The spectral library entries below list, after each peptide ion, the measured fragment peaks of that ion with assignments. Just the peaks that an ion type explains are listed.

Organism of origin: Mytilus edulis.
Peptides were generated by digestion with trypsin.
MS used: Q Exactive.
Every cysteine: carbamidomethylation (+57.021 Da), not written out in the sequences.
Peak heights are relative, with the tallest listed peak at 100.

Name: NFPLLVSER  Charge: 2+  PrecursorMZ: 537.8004
84.045	6	E-H2O immonium
86.096	37	L/I immonium
87.055	5	a(1)
102.055	3	E immonium
120.080	51	F immonium
158.092	2	y(1)-NH3
175.118	20	y(1)
183.148	30	int(PL-CO)
185.163	4	int(LV-CO)
199.179	2	int(LL-CO)
211.143	21	int(PL)
213.159	2	int(LV)
227.174	2	int(LL)
234.123	62	a(2)
245.128	1	int(FP)
262.117	5	b(2)
287.134	1	y(2)-NH3
304.160	1	y(2)
324.227	12	int(PLL)
359.168	3	b(3)
374.166	4	y(3)-NH3
391.191	8	y(3)
407.242	12	y(7)++
423.293	2	int(PLLV)
490.260	22	y(4)
603.343	49	y(5)
716.427	25	y(6)
795.473	1	y(7)-H2O
796.454	4	y(7)-NH3
813.479	100	y(7)
P(correct): 99%

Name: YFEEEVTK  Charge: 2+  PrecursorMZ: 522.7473
74.060	6	T immonium
84.045	10	E-H2O immonium
84.081	28	K-NH3 immonium
102.055	8	E immonium
120.081	42	F immonium
129.102	36	y(1)-H2O
130.086	11	y(1)-NH3
136.075	100	Y immonium
147.113	19	y(1)
248.160	16	y(2)
283.143	28	a(2)
311.138	4	b(2)
347.227	6	y(3)
358.678	12	y(6)-H2O++
370.122	3	int(EEE-H2O)
388.133	7	int(EEE)
406.160	3	int(FEE)
476.272	5	y(4)
535.200	3	int(FEEE)
605.315	6	y(5)
716.346	28	y(6)-H2O
734.355	18	y(6)
881.425	14	y(7)
P(correct): 99%

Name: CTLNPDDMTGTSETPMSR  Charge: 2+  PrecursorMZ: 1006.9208
175.118	3	y(1)
228.134	1	int(LN)
234.090	9	a(2)
244.073	14	b(2)-H2O
262.084	21	b(2)
262.150	2	y(2)
328.112	9	int(PDD)
357.158	20	b(3)-H2O
375.171	12	b(3)
442.154	1	int(NPDD)
461.220	3	a(4)
471.199	1	b(4)-H2O
473.217	5	y(4)-NH3
489.211	8	b(4)
490.243	25	y(4)
574.259	2	y(5)-NH3
591.292	13	y(5)
720.332	3	y(6)
754.307	2	y(14)-NH3++
807.364	15	y(7)
908.409	7	y(8)
965.435	24	y(9)
1048.480	2	y(10)-H2O
1066.477	30	y(10)
1179.509	2	y(11)-H2O
1197.519	27	y(11)
1312.547	23	y(12)
1427.574	8	y(13)
1506.617	6	y(14)-H2O
1524.623	100	y(14)
1638.672	18	y(15)
1751.761	3	y(16)
P(correct): 99%

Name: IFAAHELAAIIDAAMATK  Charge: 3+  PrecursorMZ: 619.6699
129.102	19	y(1)-H2O
130.086	3	y(1)-NH3
147.113	8	y(1)
157.133	3	int(LA-CO)
159.077	3	int(DA-CO)
185.128	4	int(LA)
187.071	6	int(DA)
201.122	3	int(ID-CO)
203.084	12	int(AM)
209.103	4	int(AH)
229.117	4	int(ID)
230.149	3	y(2)-H2O
233.164	19	a(2)
248.160	22	y(2)
258.109	24	int(DAA)
261.158	4	b(2)
267.108	6	int(HE)
274.123	4	int(AAM)
280.139	4	int(AAH)
300.155	5	int(IDA)
314.170	3	int(ELA)
319.197	22	y(3)
332.195	3	b(3)
362.181	4	int(HEL-H2O)
371.189	5	int(IDAA)
380.192	4	int(HEL)
389.147	15	int(DAAM)
409.183	7	int(AAHE)
450.236	23	y(4)
512.295	5	a(5)
521.274	14	y(5)
540.290	12	b(5)
592.311	39	y(6)
641.339	7	a(6)
669.333	52	b(6)
707.338	84	y(7)
782.418	32	b(7)
820.422	55	y(8)
825.455	5	a(8)
853.453	50	b(8)
896.500	7	a(9)
924.494	100	b(9)
933.497	5	y(9)
1037.575	17	b(10)
P(correct): 99%